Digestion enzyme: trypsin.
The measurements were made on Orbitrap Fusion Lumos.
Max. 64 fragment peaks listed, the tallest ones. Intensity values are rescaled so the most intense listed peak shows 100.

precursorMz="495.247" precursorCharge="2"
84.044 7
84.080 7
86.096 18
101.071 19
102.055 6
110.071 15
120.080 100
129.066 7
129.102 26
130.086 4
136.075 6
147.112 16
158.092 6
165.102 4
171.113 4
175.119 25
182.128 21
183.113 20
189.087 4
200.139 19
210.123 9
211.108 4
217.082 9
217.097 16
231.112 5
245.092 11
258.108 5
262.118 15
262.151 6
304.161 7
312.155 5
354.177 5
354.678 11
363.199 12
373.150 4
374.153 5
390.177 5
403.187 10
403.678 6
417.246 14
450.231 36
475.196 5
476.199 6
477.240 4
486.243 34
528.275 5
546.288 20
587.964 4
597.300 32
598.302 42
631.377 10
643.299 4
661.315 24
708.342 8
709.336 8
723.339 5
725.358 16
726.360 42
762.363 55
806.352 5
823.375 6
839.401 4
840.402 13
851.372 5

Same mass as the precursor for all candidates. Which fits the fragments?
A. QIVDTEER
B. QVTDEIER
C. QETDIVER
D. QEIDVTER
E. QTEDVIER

Choice B (QVTDEIER). Matched b and y ions by option: 2 for A, 6 for B, 3 for C, 3 for D and 3 for E.

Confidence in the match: very strong, 99%
Matched peaks:
  762.363 y6
  486.243 precursor-H2O 2+
  175.119 y1
  661.315 y5
  546.288 y4
  200.139 a2
  101.071 a1
  86.096 immonium L/I
  417.246 y3
  210.123 b2-H2O
  84.044 immonium E-H2O
  304.161 y2
  158.092 y1-NH3
  102.055 immonium E
  312.155 b3-NH3
  528.275 y4-H2O
  643.299 y5-H2O
  211.108 b2-NH3
Likely interfering peptide: FNQFSTSR, 2+, precursor 493.74. Ions: b2 262.118, y2 262.151, y3 363.199, b3 390.177, y4 450.231, y5 597.300, y6 725.358, y7 839.401